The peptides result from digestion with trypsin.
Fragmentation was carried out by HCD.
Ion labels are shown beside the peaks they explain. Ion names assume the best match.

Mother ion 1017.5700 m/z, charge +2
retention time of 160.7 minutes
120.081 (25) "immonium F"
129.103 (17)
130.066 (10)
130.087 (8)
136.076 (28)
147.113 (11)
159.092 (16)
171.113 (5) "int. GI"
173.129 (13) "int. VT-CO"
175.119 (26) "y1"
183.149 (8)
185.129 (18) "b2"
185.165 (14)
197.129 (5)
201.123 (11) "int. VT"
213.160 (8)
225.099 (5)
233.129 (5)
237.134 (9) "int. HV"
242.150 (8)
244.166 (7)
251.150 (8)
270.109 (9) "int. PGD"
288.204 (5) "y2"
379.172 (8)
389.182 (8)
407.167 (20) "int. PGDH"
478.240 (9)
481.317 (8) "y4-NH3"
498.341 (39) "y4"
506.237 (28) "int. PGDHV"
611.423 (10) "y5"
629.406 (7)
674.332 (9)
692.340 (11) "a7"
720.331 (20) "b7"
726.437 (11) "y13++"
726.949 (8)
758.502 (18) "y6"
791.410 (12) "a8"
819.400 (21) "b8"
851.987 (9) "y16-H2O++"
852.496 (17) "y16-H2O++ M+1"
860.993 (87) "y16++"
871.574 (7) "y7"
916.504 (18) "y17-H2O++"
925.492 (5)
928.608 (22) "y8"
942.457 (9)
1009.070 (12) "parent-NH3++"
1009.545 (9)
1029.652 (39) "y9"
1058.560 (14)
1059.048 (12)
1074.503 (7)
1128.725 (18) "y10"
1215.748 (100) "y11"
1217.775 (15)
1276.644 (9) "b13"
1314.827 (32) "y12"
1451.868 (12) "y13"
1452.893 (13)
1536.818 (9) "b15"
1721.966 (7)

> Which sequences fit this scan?
IAQ[Deamidated]PGDHVSVTGIFLPILR (almost certain, 99%)

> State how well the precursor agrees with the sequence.
The theoretical m/z is 1017.5728, which gives an error of -2.7 ppm.

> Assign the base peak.
m/z 1215.748 is y11: the last 11 residues (SVTGIFLPILR), charge 1+.

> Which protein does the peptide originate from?
DNA replication licensing factor MCM7 (MCM7, P33993), residues 264 to 282.